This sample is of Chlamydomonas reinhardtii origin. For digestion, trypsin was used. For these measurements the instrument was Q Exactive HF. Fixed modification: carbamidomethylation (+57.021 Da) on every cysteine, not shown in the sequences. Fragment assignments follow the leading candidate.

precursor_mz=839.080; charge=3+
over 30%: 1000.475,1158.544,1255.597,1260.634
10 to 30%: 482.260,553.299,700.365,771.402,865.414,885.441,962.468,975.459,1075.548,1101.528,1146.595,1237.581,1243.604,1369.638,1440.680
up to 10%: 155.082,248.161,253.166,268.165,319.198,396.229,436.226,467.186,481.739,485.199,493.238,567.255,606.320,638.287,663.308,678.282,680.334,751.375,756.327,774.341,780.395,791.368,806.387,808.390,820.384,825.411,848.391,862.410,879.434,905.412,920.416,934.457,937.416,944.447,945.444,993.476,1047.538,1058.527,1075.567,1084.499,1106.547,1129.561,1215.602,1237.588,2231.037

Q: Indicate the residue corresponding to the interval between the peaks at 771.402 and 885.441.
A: The peaks are 114.039 apart, matching asparagine (N) with residue mass 114.043.

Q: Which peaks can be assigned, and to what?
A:
m/z 248.16: y2
m/z 319.20: y3
m/z 482.26: y4
m/z 553.30: y5
m/z 700.37: y6
m/z 771.40: y7
m/z 885.44: y8
m/z 1000.48: y9
m/z 1101.53: y10
m/z 1158.54: y11
m/z 1255.60: y12
m/z 1369.64: y13
m/z 1440.68: y14
m/z 155.08: b2
m/z 268.17: b3
m/z 825.41: b8
m/z 962.47: b9
m/z 481.74: b9^2
m/z 1075.55: b10
m/z 1146.60: b11
m/z 1260.63: b12
m/z 1084.50: y10-NH3
m/z 1237.59: y12-H2O
m/z 2231.04: y21-NH3
m/z 493.24: b5-NH3
m/z 606.32: b6-NH3
m/z 808.39: b8-NH3
m/z 945.44: b9-NH3
m/z 1058.53: b10-NH3
m/z 1129.56: b11-NH3
m/z 1243.60: b12-NH3
m/z 485.20: internal-PGTN(deam)N

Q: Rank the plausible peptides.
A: GPLQNLSDHLANPGTN(deam)NAFAYATK (fairly confident); or GPLQNLSDHLANPGTNN(deam)AFAYATK (doubtful)
The peaks do not settle the modification site.

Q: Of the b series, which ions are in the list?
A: b2, b3, b8, b9, b10, b11 and b12.

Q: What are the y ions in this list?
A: y2, y3, y4, y5, y6, y7, y8, y9, y10, y11, y12, y13 and y14.

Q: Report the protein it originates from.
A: Chlorophyll a-b binding protein, chloroplastic (LhcII-4, Q93VE0), residues 229 to 252.

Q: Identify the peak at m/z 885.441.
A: Peak m/z 885.441 -> y8: the last 8 residues (NAFAYATK), charge 1+.